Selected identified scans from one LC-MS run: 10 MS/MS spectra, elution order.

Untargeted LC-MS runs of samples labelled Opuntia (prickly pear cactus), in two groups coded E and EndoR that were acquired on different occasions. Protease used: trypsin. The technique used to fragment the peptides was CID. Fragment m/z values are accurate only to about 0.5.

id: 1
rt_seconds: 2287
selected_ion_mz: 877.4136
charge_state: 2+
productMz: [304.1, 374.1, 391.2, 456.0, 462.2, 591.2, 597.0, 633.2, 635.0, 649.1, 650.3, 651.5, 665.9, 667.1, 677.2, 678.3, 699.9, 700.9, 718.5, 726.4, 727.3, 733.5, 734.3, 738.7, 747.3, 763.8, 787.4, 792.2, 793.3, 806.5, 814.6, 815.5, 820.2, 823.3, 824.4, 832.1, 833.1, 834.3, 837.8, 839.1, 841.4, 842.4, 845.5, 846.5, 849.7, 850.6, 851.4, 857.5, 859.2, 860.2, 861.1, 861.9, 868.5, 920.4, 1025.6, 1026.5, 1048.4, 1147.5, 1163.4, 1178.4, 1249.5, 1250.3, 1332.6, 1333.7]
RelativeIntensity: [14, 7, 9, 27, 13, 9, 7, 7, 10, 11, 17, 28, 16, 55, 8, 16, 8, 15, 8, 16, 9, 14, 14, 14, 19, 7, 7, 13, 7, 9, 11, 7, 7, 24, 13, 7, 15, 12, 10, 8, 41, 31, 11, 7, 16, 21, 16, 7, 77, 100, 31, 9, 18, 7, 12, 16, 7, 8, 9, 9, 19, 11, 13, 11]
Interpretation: IFIMSNQQNSEASER
Estimated confidence: fairly confident, 90%
Peaks accounted for:
  304.1 y2
  391.2 y3
  462.2 y4
  591.2 y5
  678.3 y6
  792.2 y7
  920.4 y8
  1048.4 y9
  1249.5 y11
  747.3 y13²⁺
  1163.4 b10
  868.5 precursor-H2O²⁺
  793.3 y7 iso1
  1250.3 y11 iso1

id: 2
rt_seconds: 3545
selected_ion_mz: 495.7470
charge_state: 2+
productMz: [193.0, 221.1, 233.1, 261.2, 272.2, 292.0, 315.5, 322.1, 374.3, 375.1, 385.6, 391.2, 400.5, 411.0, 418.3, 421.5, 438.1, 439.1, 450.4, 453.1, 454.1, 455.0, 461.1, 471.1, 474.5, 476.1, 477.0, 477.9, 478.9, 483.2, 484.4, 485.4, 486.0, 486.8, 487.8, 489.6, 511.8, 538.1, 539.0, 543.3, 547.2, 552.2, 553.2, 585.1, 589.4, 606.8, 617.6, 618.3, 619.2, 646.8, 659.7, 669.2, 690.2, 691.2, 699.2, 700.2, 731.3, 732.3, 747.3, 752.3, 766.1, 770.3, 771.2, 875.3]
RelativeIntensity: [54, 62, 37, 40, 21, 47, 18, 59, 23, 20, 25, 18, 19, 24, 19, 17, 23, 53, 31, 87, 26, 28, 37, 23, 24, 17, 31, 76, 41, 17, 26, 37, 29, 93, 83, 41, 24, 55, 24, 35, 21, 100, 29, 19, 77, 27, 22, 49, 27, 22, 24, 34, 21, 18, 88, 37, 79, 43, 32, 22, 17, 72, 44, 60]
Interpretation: GYAFVMFR
Estimated confidence: confident, 99%
Peaks accounted for:
  322.1 y2
  453.1 y3
  552.2 y4
  699.2 y5
  770.3 y6
  221.1 b2
  292.0 b3
  439.1 b4
  538.1 b5
  669.2 b6
  193.0 a2
  486.8 precursor-H2O²⁺
  454.1 y3 iso1
  539.0 b5 iso1
  553.2 y4 iso1
  700.2 y5 iso1
  771.2 y6 iso1

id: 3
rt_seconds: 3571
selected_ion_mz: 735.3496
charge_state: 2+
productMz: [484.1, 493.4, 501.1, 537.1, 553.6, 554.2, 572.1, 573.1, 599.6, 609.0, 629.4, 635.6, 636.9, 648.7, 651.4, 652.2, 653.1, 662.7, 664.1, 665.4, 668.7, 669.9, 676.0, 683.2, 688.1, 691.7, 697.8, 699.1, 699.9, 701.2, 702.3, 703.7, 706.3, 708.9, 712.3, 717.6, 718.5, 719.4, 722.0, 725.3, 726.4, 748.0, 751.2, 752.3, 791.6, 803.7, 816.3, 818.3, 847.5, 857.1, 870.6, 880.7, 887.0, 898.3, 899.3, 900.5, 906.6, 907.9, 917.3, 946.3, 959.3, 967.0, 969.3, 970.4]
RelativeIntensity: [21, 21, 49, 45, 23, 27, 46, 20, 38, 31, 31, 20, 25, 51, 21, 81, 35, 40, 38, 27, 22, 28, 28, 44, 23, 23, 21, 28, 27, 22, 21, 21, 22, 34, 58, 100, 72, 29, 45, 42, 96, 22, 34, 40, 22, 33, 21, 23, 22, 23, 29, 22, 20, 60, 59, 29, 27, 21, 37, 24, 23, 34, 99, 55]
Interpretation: DGSQLAFVDNEFK
Estimated confidence: fairly confident, 90%
Peaks accounted for:
  537.1 y4
  652.2 y5
  751.2 y6
  898.3 y7
  969.3 y8
  501.1 b5
  572.1 b6
  818.3 b8
  484.1 b5-NH3
  701.2 b7-H2O
  726.4 precursor-H2O²⁺
  573.1 b6 iso1
  653.1 y5 iso1
  970.4 y8 iso1

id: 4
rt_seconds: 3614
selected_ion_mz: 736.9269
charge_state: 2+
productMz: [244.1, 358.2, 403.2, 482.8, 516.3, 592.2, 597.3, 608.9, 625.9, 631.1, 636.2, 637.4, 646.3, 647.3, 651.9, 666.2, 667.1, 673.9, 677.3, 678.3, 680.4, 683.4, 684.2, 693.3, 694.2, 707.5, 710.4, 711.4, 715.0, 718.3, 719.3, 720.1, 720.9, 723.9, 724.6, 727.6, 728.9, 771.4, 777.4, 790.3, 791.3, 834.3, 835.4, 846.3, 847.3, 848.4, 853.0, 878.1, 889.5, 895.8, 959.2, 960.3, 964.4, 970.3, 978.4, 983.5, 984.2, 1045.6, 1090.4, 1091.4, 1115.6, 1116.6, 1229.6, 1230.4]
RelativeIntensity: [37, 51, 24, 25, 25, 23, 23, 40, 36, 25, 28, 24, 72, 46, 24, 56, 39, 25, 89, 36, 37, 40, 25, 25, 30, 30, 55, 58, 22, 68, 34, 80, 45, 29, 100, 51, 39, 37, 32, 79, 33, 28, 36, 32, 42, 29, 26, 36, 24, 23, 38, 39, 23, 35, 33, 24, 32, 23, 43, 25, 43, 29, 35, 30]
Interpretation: LVAVSNVITFANPK
Estimated confidence: confident, 99%
Peaks accounted for:
  244.1 y2
  358.2 y3
  677.3 y6
  790.3 y7
  889.5 y8
  1090.4 y10
  631.1 y12²⁺
  680.4 y13²⁺
  683.4 b7
  1115.6 b11
  1229.6 b12
  727.6 precursor-H2O²⁺
  678.3 y6 iso1
  791.3 y7 iso1
  1091.4 y10 iso1
  1116.6 b11 iso1
  1230.4 b12 iso1

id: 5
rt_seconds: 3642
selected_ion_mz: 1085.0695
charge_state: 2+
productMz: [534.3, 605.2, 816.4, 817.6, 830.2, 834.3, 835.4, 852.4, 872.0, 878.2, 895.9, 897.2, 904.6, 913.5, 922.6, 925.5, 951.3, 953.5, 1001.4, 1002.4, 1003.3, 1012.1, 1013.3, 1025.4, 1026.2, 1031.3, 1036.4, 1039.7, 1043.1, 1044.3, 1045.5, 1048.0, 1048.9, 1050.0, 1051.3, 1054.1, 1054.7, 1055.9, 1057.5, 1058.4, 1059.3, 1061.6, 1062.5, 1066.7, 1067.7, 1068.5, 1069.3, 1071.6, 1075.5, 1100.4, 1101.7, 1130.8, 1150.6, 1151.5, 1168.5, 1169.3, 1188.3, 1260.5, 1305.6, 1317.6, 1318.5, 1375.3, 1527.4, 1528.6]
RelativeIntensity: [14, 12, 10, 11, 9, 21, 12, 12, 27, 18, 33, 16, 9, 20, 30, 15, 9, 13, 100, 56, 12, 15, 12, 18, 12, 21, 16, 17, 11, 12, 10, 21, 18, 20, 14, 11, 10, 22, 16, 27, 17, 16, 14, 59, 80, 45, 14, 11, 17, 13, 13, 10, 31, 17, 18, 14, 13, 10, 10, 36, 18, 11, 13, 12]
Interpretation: ILVTGTGPIGC[Carbamidomethyl]VPGELASQGSR
Estimated confidence: fairly confident, 90%
Peaks accounted for:
  534.3 y5
  605.2 y6
  904.6 y9
  1001.4 y10
  1100.4 y11
  1260.5 y12
  1317.6 y13
  872.0 y18²⁺
  922.6 y19²⁺
  852.4 b9
  1168.5 b12
  830.2 y8-NH3
  1150.6 b12-H2O
  834.3 b9-H2O or y17-H2O²⁺
  1002.4 y10 iso1
  1151.5 b12-H2O iso1
  1169.3 b12 iso1
  1318.5 y13 iso1

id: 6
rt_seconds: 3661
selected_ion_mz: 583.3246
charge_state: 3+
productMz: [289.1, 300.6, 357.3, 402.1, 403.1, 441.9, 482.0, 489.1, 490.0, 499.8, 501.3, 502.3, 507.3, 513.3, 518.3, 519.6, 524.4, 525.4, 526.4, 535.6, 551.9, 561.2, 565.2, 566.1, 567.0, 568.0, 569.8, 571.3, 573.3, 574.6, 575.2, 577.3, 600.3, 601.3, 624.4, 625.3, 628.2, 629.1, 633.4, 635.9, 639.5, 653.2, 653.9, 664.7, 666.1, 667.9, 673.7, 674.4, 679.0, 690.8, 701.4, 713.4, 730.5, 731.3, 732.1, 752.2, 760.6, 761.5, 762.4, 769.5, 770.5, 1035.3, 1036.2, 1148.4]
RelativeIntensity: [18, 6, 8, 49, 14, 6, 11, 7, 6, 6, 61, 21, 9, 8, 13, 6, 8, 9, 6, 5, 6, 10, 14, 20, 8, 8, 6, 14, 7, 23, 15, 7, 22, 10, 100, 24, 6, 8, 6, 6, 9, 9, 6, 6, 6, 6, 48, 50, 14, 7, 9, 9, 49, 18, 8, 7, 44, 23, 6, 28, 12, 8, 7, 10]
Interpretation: DIYTGDKLEIVVLNR
Estimated confidence: confident, 99%
Peaks accounted for:
  289.1 y2
  402.1 y3
  501.3 y4
  600.3 y5
  300.6 y5²⁺
  713.4 y6
  357.3 y6²⁺
  679.0 y12²⁺
  760.6 y13²⁺
  507.3 y13³⁺
  1035.3 b9
  518.3 b9²⁺
  1148.4 b10
  574.6 b10²⁺
  624.4 b11²⁺
  673.7 b12²⁺
  730.5 b13²⁺
  403.1 y3 iso1
  502.3 y4 iso1
  601.3 y5 iso1
  1036.2 b9 iso1

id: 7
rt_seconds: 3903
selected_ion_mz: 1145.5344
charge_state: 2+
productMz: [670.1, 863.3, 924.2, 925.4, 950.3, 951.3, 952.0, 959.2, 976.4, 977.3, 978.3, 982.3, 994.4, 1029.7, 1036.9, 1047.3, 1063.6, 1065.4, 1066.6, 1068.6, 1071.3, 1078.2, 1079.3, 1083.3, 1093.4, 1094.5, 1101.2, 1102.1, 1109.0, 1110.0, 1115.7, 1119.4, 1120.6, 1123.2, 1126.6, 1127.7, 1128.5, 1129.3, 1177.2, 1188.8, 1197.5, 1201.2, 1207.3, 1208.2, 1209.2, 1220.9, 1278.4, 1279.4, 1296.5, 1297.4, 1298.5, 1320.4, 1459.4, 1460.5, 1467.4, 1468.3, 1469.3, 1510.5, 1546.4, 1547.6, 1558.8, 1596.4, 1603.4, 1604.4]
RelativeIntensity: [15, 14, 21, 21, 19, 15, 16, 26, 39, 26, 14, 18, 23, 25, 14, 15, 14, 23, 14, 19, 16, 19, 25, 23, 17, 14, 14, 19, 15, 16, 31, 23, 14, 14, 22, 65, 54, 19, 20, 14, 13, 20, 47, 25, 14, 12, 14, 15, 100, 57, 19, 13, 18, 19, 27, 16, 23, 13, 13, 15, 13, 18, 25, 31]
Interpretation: GAFINALGSYPQFGTSGSSDDAK
Estimated confidence: fairly confident, 90%
Peaks accounted for:
  924.2 y10
  1071.3 y11
  1296.5 y13
  1459.4 y14
  1546.4 y15
  994.4 b10
  670.1 b7-NH3
  976.4 b10-H2O
  1297.4 y13 iso1
  1460.5 y14 iso1

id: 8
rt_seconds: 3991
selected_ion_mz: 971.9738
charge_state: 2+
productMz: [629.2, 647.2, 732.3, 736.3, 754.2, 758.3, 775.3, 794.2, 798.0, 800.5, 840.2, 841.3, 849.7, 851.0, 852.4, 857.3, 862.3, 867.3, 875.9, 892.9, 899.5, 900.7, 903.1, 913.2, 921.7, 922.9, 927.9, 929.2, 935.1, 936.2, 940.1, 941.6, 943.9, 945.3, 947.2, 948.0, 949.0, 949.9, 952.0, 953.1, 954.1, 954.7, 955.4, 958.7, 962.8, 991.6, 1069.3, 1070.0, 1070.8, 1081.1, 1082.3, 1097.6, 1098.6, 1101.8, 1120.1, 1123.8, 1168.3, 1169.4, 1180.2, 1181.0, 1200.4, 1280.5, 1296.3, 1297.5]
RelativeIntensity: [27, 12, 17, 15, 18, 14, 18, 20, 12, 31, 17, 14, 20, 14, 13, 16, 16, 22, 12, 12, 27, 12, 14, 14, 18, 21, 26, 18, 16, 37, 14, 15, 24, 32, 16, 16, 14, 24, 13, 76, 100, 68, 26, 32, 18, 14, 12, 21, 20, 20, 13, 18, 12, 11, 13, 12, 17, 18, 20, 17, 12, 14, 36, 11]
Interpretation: DFVATLQSDSFQQEISK
Estimated confidence: fairly confident, 90%
Peaks accounted for:
  732.3 y6
  1296.3 y11
  647.2 b6
  775.3 b7
  758.3 b7-NH3
  1297.5 y11 iso1

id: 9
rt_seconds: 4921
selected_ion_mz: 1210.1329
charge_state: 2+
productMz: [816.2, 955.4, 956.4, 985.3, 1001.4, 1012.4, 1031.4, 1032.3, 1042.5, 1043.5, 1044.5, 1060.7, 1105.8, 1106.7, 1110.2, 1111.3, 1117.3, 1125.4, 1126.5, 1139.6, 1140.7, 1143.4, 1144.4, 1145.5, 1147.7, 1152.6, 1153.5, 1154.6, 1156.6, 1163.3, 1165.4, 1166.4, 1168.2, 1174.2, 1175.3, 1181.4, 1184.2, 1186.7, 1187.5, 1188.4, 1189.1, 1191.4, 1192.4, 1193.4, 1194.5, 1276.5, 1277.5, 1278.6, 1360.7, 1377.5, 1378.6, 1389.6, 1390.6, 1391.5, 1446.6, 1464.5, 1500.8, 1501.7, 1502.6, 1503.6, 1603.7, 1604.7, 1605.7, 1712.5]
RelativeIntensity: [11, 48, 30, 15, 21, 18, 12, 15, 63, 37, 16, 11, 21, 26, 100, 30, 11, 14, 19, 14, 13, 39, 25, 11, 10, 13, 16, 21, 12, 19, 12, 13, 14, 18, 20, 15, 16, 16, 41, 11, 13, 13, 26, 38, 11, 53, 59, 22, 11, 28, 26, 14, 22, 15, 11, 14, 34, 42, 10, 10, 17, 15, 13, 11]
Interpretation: AAC[Carbamidomethyl]DELGVTLIAYSPIAQGALTGK
Estimated confidence: fairly confident, 90%
Peaks accounted for:
  955.4 y10
  1042.5 y11
  1276.5 y13
  1389.6 y14
  1603.7 y16
  816.2 b8
  1143.4 b11
  1377.5 b13
  1464.5 b14
  1012.4 b10-H2O
  1125.4 b11-H2O
  1446.6 b14-H2O
  956.4 y10 iso1
  1043.5 y11 iso1
  1144.4 b11 iso1
  1378.6 b13 iso1
  1604.7 y16 iso1

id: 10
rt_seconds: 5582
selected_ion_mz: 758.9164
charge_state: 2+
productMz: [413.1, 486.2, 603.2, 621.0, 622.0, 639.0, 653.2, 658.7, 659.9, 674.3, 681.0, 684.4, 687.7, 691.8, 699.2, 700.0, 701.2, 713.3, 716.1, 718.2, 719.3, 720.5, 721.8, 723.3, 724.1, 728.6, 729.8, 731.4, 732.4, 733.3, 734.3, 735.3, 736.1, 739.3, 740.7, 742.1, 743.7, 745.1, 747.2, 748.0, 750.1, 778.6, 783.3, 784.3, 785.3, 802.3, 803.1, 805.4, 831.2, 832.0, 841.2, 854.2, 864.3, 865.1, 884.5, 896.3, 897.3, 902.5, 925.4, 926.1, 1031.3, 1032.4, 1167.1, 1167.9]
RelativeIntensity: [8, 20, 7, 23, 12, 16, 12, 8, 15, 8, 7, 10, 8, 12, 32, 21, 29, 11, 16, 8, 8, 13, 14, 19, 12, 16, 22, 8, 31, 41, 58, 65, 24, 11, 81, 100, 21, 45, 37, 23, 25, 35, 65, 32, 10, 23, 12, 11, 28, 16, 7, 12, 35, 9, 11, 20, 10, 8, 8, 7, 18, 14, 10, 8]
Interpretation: DYAASLLPSLSPALV
Estimated confidence: fairly confident, 90%
Peaks accounted for:
  486.2 y5
  783.3 y8
  896.3 y9
  621.0 b6
  734.3 b7
  831.2 b8
  1031.3 b10
  603.2 b6-H2O
  622.0 b6 iso1
  784.3 y8 iso1
  897.3 y9 iso1
  1032.4 b10 iso1